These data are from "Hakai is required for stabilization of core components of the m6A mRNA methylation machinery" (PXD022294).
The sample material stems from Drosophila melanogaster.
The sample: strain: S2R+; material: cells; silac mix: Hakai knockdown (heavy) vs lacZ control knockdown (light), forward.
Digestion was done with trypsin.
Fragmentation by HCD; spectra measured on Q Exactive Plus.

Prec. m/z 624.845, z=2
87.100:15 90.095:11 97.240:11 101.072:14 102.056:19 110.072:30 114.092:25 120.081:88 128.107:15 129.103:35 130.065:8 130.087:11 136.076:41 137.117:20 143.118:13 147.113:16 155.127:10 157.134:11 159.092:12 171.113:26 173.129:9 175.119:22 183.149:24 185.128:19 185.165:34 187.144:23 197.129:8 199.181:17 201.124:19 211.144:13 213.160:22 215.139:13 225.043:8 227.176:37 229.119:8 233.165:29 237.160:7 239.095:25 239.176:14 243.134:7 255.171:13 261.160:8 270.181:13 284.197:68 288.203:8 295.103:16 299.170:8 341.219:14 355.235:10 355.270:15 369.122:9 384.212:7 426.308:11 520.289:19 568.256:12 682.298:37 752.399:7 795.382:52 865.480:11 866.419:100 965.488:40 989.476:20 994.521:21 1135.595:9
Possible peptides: {"(ac)-VLELNSQYLK": "fair"}
Neutral mass: 1247.675 Da
Fragment assignments: y_1 +K at 147.113, y_6 at 752.399, y_7 +L at 865.480, y_8 +E at 994.521, b_2 +(ac)-VL at 255.171, b_3 +E at 384.212, y_1-H2O at 129.103, y_1-NH3 at 130.087, b_2-H2O at 237.160, a_1 at 114.092, a_2 at 227.176, imm. Q at 101.072, imm. E at 102.056, imm. Y at 136.076